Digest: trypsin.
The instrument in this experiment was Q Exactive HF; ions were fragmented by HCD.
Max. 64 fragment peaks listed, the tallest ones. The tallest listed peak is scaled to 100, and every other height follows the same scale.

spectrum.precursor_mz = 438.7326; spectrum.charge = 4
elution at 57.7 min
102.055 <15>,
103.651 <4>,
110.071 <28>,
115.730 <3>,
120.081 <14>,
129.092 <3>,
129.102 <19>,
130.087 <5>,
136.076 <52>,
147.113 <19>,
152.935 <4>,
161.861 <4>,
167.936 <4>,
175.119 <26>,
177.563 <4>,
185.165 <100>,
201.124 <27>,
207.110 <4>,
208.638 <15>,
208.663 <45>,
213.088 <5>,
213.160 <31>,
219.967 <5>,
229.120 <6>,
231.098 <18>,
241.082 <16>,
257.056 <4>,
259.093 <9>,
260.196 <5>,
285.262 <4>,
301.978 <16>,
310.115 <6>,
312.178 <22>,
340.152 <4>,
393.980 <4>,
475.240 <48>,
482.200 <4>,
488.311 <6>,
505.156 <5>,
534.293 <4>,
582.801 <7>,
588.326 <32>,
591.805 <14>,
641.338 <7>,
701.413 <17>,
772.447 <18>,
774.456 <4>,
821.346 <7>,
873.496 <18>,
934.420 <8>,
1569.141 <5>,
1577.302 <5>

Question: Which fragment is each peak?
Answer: [(102.06, "imm E"), (110.07, "imm H"), (136.08, "imm Y"), (175.12, "y1"), (185.17, "a2"), (201.12, "internal VE-CO"), (213.16, "b2"), (229.12, "internal VE"), (231.10, "internal EE-CO"), (241.08, "internal EE-H2O"), (259.09, "internal EE"), (310.12, "internal DGH"), (312.18, "y2"), (475.24, "y3"), (534.29, "y9^2"), (582.80, "b11^2"), (588.33, "y4"), (591.81, "y10^2"), (641.34, "y11^2"), (701.41, "y5"), (772.45, "y6"), (873.50, "y7")]

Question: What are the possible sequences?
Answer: LVEEVDGHTAILYHR
Est. probability: 99%

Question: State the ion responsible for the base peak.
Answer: The m/z 185.165 peak is a2, meaning the first 2 residues (LV), charge 1+, minus CO.